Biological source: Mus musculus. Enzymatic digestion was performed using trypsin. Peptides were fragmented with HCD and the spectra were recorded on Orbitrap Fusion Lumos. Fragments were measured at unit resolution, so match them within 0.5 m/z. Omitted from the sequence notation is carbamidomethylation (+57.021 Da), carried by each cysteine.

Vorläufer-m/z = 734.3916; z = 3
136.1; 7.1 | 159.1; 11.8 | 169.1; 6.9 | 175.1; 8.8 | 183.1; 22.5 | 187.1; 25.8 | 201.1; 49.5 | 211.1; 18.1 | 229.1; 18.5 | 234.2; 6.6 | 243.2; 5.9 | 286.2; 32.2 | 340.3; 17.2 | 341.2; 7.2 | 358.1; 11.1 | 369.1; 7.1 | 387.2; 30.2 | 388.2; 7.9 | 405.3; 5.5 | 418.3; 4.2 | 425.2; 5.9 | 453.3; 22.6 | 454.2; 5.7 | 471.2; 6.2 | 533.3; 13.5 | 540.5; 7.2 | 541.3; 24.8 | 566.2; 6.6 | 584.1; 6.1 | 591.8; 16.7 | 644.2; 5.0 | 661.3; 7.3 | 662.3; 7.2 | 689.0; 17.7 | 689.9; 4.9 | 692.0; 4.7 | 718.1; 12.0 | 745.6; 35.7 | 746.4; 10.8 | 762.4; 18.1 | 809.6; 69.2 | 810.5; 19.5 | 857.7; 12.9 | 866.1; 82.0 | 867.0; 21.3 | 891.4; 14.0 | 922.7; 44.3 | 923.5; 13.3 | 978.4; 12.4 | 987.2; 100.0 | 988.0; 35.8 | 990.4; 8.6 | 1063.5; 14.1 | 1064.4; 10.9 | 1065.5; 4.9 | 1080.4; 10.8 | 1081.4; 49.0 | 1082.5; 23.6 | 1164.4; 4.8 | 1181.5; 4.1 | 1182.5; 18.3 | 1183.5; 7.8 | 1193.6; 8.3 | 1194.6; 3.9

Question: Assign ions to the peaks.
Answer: 175.1 y_1 | 201.1 a_2 | 211.1 b_2-H2O | 229.1 b_2 | 340.3 b_3-H2O | 358.1 b_3 | 387.2 y_3-H2O | 405.3 y_3 | 453.3 b_4-H2O | 454.2 b_4-H2O iso1 | 471.2 b_4 | 533.3 y_4 | 566.2 b_5-H2O | 584.1 b_5 | 661.3 y_5 | 689.0 y_11²⁺ | 745.6 y_12²⁺ | 762.4 y_6 | 809.6 y_13²⁺ | 866.1 y_14²⁺ | 891.4 y_7 | 922.7 y_15²⁺ | 987.2 y_16²⁺ | 990.4 y_8 | 1193.6 b_10-H2O

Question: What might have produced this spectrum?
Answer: {"EVELLQLRTEVETQQVMR": "99%"}